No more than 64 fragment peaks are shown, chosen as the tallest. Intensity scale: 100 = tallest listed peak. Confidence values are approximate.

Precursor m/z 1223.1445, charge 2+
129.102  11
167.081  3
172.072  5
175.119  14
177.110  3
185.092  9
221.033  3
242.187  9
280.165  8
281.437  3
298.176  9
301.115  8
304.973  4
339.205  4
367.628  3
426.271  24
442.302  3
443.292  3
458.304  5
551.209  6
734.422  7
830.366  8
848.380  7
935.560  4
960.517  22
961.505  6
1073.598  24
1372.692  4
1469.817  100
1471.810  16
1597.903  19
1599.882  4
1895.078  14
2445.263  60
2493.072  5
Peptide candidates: {"GNEYSPSIKPWILPEFEALVR": "99%"}
PTMs: none; Formula: C115H173N27O32; Calculated monoisotopic mass: 2444.2740 Da; Bonds covered: 10 of 20; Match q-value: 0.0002; Organism: Bacillus subtilis; Neutral mass: 2444.274 Da; Stretches of unproven order: G1-N2, Y4-S5, P6-I8, P10-I12, P14-E15, F16-E17, A18-V20
Peaks accounted for: 1469.817 y12, 426.271 PSIK internal, 1073.598 y9, 960.517 y8, 1597.903 y13, 1895.078 y16, 175.119 y1, 298.176 PSI internal, 185.092 SP internal, 242.187 IK internal, 830.366 b8-H2O, 301.115 b3, 280.165 PSI-H2O internal, 848.380 b8, 734.422 y6, 551.209 b5, 172.072 b2, 458.304 y4, 1372.692 b12, 167.081 SP-H2O internal

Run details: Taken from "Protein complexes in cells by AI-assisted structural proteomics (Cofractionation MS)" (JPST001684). The sample under study is from Bacillus subtilis subsp. subtilis str. 168. Recorded for this sample: strain: 168. Proteins were proteolysed with trypsin. Instrument | Q Exactive.